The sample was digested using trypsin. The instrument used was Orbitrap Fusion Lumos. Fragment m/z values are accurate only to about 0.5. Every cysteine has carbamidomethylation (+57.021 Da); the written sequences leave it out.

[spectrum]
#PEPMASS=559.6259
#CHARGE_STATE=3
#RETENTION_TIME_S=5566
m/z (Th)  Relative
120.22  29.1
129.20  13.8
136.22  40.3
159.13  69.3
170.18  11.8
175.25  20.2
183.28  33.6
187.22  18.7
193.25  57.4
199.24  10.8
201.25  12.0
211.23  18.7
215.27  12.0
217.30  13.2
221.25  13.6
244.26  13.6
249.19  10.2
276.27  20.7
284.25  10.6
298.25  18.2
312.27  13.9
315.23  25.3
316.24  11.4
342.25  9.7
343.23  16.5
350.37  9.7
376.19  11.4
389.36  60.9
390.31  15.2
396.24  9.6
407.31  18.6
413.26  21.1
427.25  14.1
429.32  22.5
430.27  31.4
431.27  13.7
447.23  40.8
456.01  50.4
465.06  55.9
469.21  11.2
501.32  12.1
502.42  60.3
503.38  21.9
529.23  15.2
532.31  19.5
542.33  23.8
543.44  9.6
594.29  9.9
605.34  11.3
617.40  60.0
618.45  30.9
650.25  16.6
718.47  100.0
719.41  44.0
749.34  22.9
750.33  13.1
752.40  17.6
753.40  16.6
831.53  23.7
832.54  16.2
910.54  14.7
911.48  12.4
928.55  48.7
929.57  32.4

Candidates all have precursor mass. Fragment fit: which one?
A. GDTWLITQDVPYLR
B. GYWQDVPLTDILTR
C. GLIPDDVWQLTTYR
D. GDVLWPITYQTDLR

Answer: B
The b and y ions that match come to 2 for A, 13 for B, 3 for C and 3 for D.

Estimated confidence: 0.99
Fragment matches: y1 175.25, y2 276.27, y3 389.36, y4 502.42, y5 617.40, y6 718.47, y7 831.53, y8 928.55, y8 2+ 465.06, b2 221.25, b5 650.25, b6 749.34, a2 193.25, b3 or y7-H2O 2+ 407.31, immonium Y 136.22, immonium W 159.13, y3 M+1 390.31, y4 M+1 503.38, y5 M+1 618.45, y6 M+1 719.41, b6 M+1 750.33, y7 M+1 832.54, y8 M+1 929.57